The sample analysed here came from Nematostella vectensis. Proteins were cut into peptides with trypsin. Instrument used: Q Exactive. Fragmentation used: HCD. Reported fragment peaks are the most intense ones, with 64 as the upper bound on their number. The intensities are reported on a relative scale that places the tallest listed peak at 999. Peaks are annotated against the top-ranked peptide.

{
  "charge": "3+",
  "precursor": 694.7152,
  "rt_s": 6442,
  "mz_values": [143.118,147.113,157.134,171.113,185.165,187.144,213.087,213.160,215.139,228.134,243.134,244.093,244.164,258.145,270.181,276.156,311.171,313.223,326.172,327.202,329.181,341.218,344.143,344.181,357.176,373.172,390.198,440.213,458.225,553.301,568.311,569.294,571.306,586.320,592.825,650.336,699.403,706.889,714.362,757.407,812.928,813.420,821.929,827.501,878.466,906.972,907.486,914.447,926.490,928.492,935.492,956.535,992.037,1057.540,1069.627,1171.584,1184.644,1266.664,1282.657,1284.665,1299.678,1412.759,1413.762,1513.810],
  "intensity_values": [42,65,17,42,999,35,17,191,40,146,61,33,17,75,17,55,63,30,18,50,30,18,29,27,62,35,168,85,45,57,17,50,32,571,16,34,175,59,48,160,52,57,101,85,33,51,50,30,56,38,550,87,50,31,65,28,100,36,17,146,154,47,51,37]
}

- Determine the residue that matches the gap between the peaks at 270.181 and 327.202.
  Gap 57.021: glycine (G), residue mass 57.021.

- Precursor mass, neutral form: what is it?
  2081.124 Da, calculated as (m/z − 1.00728) × 3.

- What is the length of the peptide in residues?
  A total of 19 residues.

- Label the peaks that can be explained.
  147.113 [y1+ +K]; 276.156 [y2+ +E]; 390.198 [y3+ +N]; 586.320 [y5+ +PV]; 699.403 [y6+ +L]; 827.501 [y7+ +K]; 956.535 [y8+ +E]; 1069.627 [y9+ +L]; 1184.644 [y10+ +D]; 592.825 [y10++]; 1299.678 [y11+ +D]; 650.336 [y11++]; 1412.759 [y12+ +L]; 706.889 [y12++]; 1513.810 [y13+ +T]; 757.407 [y13++]; 821.929 [y14++ +E]; 878.466 [y15++ +L]; 906.972 [y16++ +G]; 935.492 [y17++ +G]; 992.037 [y18++ +I]; 213.160 [b2+ +VI]; 270.181 [b3+ +G]; 327.202 [b4+ +G]; 258.145 [y2-H2O+]; 373.172 [y3-NH3+]; 568.311 [y5-H2O+]; 569.294 [y5-NH3+]; 1282.657 [y11-NH3+]; 812.928 [y14-H2O++]; 813.420 [y14-NH3++]; 926.490 [y17-H2O++]; 185.165 [a2+]; 143.118 [int IG-CO]; 171.113 [int IG]; 187.144 [int TL-CO]; 215.139 [int TL]; 228.134 [int IGG]; 243.134 [int LE]; 244.093 [int NE]; 311.171 [int PVN]; 326.172 [int LET-H2O]; 341.218 [int IGGL]; 344.143 [int LDD]; 344.181 [int LET]; 357.176 [int GGLE]; 440.213 [int PVNE]; 1413.762 [y12+ M+1]

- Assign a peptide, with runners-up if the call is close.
  VIGGLETLDDLEKLPVNEK
Chance of being right: 99%